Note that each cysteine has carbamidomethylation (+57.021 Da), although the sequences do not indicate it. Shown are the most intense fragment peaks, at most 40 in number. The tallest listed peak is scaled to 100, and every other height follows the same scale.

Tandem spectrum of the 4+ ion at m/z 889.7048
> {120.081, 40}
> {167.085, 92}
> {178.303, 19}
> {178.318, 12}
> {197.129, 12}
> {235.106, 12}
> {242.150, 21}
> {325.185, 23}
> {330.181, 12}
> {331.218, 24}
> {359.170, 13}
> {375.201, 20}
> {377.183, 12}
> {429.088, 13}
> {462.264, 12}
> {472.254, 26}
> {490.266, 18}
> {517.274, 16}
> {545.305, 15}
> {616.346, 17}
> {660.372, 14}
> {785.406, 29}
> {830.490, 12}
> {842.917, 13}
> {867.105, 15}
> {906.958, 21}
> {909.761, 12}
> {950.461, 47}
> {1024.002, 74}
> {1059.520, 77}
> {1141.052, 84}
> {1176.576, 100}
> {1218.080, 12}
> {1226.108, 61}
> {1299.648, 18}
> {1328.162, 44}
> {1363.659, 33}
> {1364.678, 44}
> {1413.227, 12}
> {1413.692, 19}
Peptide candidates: {"AAFSLVAAVAGFVAYAFSQDSLTHAVESWLDRR": "99%"}
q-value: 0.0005
Residues whose order the peaks leave open: A1-S4, V6-A7, S21-D31
Fragment matches: 120.081 -> F immonium; 235.106 -> internal FS; 242.150 -> internal VAA; 331.218 -> y2; 359.170 -> b4-H2O; 375.201 -> internal VAGF; 377.183 -> b4; 472.254 -> b5-H2O; 490.266 -> b5; 660.372 -> b7; 785.406 -> y13²⁺; 830.490 -> b9; 842.917 -> y14²⁺; 906.958 -> y15²⁺; 950.461 -> y16²⁺; 1024.002 -> y17²⁺; 1059.520 -> y18²⁺; 1141.052 -> y19²⁺; 1176.576 -> y20²⁺; 1226.108 -> y21²⁺; 1299.648 -> y22²⁺; 1328.162 -> y23²⁺; 1363.659 -> y24²⁺; 1413.227 -> y25²⁺

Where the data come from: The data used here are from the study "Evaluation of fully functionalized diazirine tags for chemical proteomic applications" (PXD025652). The analysed material came from Homo sapiens. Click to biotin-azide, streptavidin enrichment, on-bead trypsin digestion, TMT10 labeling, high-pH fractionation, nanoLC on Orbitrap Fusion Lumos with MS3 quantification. Proteins were cut into peptides with trypsin. The mass spectrometer used was Orbitrap Fusion Lumos, with HCD as the fragmentation method.